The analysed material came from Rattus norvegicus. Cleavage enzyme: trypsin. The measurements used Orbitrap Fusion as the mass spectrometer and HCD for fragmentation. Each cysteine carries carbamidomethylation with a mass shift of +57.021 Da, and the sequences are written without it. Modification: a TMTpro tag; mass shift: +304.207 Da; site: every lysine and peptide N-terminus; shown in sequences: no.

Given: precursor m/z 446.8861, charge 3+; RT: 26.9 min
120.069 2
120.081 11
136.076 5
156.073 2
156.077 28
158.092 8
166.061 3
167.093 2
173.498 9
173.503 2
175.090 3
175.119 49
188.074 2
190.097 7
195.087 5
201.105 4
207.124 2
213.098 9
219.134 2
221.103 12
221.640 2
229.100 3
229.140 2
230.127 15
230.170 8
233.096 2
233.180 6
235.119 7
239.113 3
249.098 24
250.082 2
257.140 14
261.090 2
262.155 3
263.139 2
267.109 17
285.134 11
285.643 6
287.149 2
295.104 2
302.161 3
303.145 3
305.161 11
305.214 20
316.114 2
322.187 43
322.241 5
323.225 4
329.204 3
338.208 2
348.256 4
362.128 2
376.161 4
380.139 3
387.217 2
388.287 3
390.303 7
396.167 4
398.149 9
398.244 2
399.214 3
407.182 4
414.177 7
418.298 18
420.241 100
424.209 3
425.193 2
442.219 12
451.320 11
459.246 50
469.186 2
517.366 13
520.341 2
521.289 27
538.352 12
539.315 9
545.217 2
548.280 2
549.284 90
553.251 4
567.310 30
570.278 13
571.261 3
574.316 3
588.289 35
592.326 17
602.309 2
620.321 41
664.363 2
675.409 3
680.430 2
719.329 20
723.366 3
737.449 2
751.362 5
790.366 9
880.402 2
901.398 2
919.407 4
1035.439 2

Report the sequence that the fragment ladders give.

The neutral mass of the precursor (m/z 446.8861, 3+) is 1337.636 Da.

From a start of water plus a proton (19.018), the y ions read from the C-terminal end:
y1 175.119: +156.101 = R
y2 322.187: +147.068 = F
y3 459.246: +137.059 = H
y4 588.289: +129.043 = E
y5 719.329: +131.040 = M
y6 790.366: +71.037 = A
y7 919.407: +129.041 = E
Interval from the last y ion to the full peptide (MH+): 419.24 = D with the terminal +304.21

b series read N-terminus first; origin at a proton (1.007):
b1 420.241: +419.234 = D with the terminal +304.21
b2 549.284: +129.043 = E
b3 620.321: +71.037 = A
b4 751.362: +131.041 = M
b5 880.402: +129.040 = E
Subtracting water and the last b ion from MH+: 440.23 = a stretch of undetermined residues

The matched sequence, DEAMEHFR, has a theoretical mass of 1337.636 Da.

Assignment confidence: 99%
Identified fragments: Imm-F 120.081; y1-NH3+ 158.092; y1+ 175.119; y3++ 230.127; int ME-CO 233.096; int EH-CO 239.113; int EH-H2O 249.098; int HF-CO 257.140; int ME 261.090; int EH 267.109; int HF 285.134; y4-H2O++ 285.643; y2-NH3+ 305.161; cleaved tag 305.214; y2+ 322.187; int MEH-H2O 380.139; int EHF-H2O 396.167; int MEH 398.149; int EHF 414.177; b1+ 420.241; y3-NH3+ 442.219; y3+ 459.246; int AMEH 469.186; a2+ 521.289; int MEHF 545.217; b2+ 549.284; y4-H2O+ 570.278; y4-NH3+ 571.261; y4+ 588.289; a3+ 592.326; b3-H2O+ 602.309; b3+ 620.321; y5+ 719.329; a4+ 723.366; b4+ 751.362; y6+ 790.366; b5+ 880.402; y7-H2O+ 901.398; y7+ 919.407